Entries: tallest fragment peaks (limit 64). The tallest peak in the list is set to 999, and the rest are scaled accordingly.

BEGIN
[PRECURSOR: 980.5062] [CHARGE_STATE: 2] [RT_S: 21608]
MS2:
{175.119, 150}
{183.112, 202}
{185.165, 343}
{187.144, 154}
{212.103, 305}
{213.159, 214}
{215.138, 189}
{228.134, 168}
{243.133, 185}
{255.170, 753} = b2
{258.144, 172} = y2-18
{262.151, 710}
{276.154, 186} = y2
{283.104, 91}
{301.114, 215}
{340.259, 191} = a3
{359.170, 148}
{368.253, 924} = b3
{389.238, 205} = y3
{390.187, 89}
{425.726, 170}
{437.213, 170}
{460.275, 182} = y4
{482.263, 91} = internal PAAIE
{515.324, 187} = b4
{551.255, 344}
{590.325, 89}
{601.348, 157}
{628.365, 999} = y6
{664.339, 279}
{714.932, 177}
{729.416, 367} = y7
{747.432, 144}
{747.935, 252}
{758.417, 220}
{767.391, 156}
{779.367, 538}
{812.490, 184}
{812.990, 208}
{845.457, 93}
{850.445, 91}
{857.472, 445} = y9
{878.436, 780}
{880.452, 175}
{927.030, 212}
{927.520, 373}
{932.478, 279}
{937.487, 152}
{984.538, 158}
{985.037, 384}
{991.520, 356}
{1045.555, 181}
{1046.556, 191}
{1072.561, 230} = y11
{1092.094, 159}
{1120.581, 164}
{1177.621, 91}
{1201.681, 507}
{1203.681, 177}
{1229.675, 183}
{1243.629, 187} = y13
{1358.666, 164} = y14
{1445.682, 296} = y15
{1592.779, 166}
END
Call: (fo)-LLLFSDGNSQGATPAAIEK [strong, 85%]
PTMs: formylation on the N-terminus | Molecular formula: C86H138N22O30 | Matched intensity: 33% | Residues the ladder does not order: L1-L2, G7-N8, S9-Q10, G11-A12, P14-A15, E18-K19

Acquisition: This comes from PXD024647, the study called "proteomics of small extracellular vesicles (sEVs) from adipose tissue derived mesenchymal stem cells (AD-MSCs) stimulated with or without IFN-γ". This sample is of Homo sapiens origin. Recorded for this sample: strain: adipose tissue-derived mesenchymal stem cells (passage 4); material: small extracellular vesicles from culture supernatant; treatment: interferon gamma pre-conditioning; medium: serum-free advanced DMEM with GlutaMAX; time: 48 h conditioning; extract: ultracentrifugation-enriched small extracellular vesicles, tryptic digest. Proteins were digested with trypsin. Data acquired on Q Exactive HF.